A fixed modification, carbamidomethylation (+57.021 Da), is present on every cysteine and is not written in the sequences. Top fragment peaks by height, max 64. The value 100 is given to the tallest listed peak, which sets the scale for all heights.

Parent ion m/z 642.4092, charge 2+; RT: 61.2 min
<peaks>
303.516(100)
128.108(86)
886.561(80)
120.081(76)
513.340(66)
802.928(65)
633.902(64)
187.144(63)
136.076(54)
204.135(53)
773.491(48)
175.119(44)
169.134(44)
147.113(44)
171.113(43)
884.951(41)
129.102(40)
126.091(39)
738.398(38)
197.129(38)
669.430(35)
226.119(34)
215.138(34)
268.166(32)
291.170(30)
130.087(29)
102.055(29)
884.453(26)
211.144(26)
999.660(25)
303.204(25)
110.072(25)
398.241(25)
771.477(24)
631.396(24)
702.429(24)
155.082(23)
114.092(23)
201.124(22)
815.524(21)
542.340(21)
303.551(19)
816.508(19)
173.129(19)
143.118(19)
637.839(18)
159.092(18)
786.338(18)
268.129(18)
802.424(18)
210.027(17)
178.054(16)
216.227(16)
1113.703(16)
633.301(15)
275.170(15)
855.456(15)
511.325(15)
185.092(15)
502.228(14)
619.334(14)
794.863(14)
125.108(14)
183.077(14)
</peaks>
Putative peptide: [Acetyl]-KNLIFIPLVGK
Confidence in the match: 0.90
PTMs: acetylation on the N-terminus
Chemical formula: C63H106N14O14
Theoretical neutral mass: 1282.8013 Da
Cleavages seen: 8 of 10
Precursor neutral mass: 1282.804 Da
Fragment ions:
  120.081 immonium F
  129.102 y1-18
  130.087 y1-17
  143.118 a1
  147.113 y1
  171.113 b1
  204.135 y2
  268.129 b2-17
  303.204 y3
  398.241 b3
  511.325 b4
  513.340 y5
  633.902 prec-17^2
  771.477 b6
  773.491 y7
  999.660 y9
  1113.703 y10

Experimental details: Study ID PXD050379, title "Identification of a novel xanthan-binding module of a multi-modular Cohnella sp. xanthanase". The sample was sourced from Cohnella sp. Recorded for this sample: strain: 56 VKM B-36720; genome: JAZDQE000000000; material: culture supernatant (secretome); extract: in-gel tryptic digest. Proteolysis was carried out with trypsin. Fragment spectra were generated by HCD and measured on Q Exactive HF.